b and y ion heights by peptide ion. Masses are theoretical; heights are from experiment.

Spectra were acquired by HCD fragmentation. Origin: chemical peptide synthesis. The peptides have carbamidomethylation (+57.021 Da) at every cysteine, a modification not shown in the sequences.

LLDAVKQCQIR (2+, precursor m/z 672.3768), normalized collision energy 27
175.119	14 "y1"
227.175	17 "b2"
288.203	5 "y2"
342.202	29 "b3"
413.239	32 "b4"
416.262	4 "y3"
416.727	15 "y6²⁺"
466.261	11 "y7²⁺"
501.779	44 "y8²⁺"
512.308	17 "b5"
559.293	91 "y9²⁺"
576.292	24 "y4"
615.835	45 "y10²⁺"
704.351	65 "y5"
768.461	7 "b7"
832.446	100 "y6"
928.492	1 "b8"
931.514	32 "y7"
1002.551	15 "y8"
1056.551	3 "b9"
1117.578	48 "y9"
1169.635	5 "b10"
1230.662	1 "y10"

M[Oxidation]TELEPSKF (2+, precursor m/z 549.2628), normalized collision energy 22
166.086	12 "y1"
249.090	43 "b2"
294.181	10 "y2"
360.700	1 "y6²⁺"
378.133	21 "b3"
381.213	4 "y3"
425.221	1 "y7²⁺"
466.723	18 "b8²⁺"
478.266	100 "y4"
491.217	18 "b4"
607.309	24 "y5"
620.260	48 "b5"
717.312	2 "b6"
720.393	25 "y6"
804.344	7 "b7"
849.435	25 "y7"
932.439	6 "b8"
950.483	7 "y8"

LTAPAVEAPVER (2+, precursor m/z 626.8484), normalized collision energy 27
175.119	2 "y1"
215.139	4 "b2"
286.176	1 "b3"
304.162	1 "y2"
383.229	1 "b4"
400.219	1 "y7²⁺"
403.230	1 "y3"
435.738	1 "y8²⁺"
454.266	2 "b5"
484.264	100 "y9²⁺"
500.283	10 "y4"
519.783	29 "y10²⁺"
553.334	2 "b6"
570.306	1 "y11²⁺"
571.320	13 "y5"
700.362	24 "y6"
753.414	1 "b8"
799.431	15 "y7"
870.468	10 "y8"
967.521	28 "y9"
1038.558	6 "y10"
1139.605	1 "y11"

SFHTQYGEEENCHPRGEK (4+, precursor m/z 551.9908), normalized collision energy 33
147.113	44 "y1"
293.669	9 "y5²⁺"
333.177	6 "y3"
362.198	6 "y6²⁺"
372.167	24 "b3"
411.182	7 "b7²⁺"
442.214	9 "y7²⁺"
473.214	19 "b4"
489.278	6 "y4"
499.235	38 "y8²⁺"
540.225	8 "b9²⁺"
563.757	32 "y9²⁺"
586.331	100 "y5"
601.273	46 "b5"
628.278	66 "y10²⁺"
692.799	23 "y11²⁺"
721.310	77 "y12²⁺"
723.390	23 "y6"
764.336	7 "b6"
802.842	9 "y13²⁺"
821.358	9 "b7"
883.420	15 "y7"
997.463	10 "y8"

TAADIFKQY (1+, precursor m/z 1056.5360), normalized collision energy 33
173.092	24 "b2"
182.081	1 "y1"
244.129	10 "b3"
310.140	17 "y2"
359.156	100 "b4"
438.235	37 "y3"
472.240	39 "b5"
585.303	17 "y4"
619.309	14 "b6"
698.387	4 "y5"
747.404	5 "b7"
813.414	3 "y6"
875.462	33 "b8"
884.451	2 "y7"

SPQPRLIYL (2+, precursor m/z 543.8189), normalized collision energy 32
132.102	23 "y1"
185.092	14 "b2"
295.165	25 "y2"
313.151	6 "b3"
339.221	2 "y5²⁺"
340.198	5 "b6²⁺"
396.740	3 "b7²⁺"
478.272	5 "b8²⁺"
500.303	9 "y8²⁺"
566.305	7 "b5"
677.434	3 "y5"
679.389	17 "b6"
774.487	100 "y6"
792.473	55 "b7"
902.546	30 "y7"
955.536	19 "b8"
999.599	3 "y8"

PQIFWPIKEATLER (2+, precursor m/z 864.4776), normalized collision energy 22
175.119	13 "y1"
226.119	29 "b2"
339.203	42 "b3"
486.271	31 "b4"
589.330	6 "y5"
621.846	5 "y10²⁺"
672.350	49 "b5"
695.380	6 "y11²⁺"
718.373	11 "y6"
751.922	32 "y12²⁺"
815.951	5 "y13²⁺"
846.468	11 "y7"
882.487	6 "b7"
1056.605	100 "y9"
1242.684	33 "y10"
1389.753	28 "y11"
1502.837	9 "y12"

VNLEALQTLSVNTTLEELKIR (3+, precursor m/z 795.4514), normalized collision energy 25
175.119	5 "y1"
214.119	80 "b2"
288.203	4 "y2"
327.203	32 "b3"
416.298	3 "y3"
456.245	17 "b4"
527.282	17 "b5"
529.382	3 "y4"
608.848	8 "y10²⁺"
640.366	12 "b6"
658.383	6 "y11²⁺"
701.899	26 "y12²⁺"
758.441	25 "y13²⁺"
768.425	6 "b7"
787.467	6 "y6"
808.965	55 "y14²⁺"
869.473	4 "b8"
872.994	85 "y15²⁺"
929.536	71 "y16²⁺"
965.054	100 "y17²⁺"
1001.599	4 "y8"
1029.576	72 "y18²⁺"
1086.118	52 "y19²⁺"
1102.647	4 "y9"
1143.139	8 "y20²⁺"
1216.690	9 "y10"
1315.758	4 "y11"
1402.790	7 "y12"
1616.922	2 "y14"

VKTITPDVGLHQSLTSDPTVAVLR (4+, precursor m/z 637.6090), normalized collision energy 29
175.119	10 "y1"
228.171	30 "b2"
229.658	1 "y4²⁺"
279.192	6 "y5²⁺"
288.203	8 "y2"
320.705	2 "b6²⁺"
329.218	8 "b3"
378.242	68 "y7²⁺"
387.271	28 "y3"
427.753	1 "b8²⁺"
435.756	2 "y8²⁺"
442.302	6 "b4"
458.309	100 "y4"
459.589	2 "b13³⁺"
530.966	4 "b15³⁺"
543.350	12 "b5"
557.377	65 "y5"
581.335	3 "b11²⁺"
598.320	1 "b17³⁺"
630.670	2 "b18³⁺"
640.403	2 "b6"
645.364	4 "b12²⁺"
658.425	30 "y6"
664.353	2 "b19³⁺"
688.880	12 "b13²⁺"
697.376	4 "b20³⁺"
745.422	18 "b14²⁺"
755.477	38 "y7"
762.412	5 "y14²⁺"
795.946	10 "b15²⁺"
839.462	6 "b16²⁺"
854.498	2 "b8"
870.504	3 "y8"
896.976	51 "b17²⁺"
911.520	1 "b9"
945.502	2 "b18²⁺"
957.536	3 "y9"
996.026	7 "b19²⁺"
1003.039	1 "y19²⁺"
1024.604	1 "b10"
1045.560	5 "b20²⁺"
1053.563	1 "y20²⁺"
1058.584	1 "y10"
1161.663	2 "b11"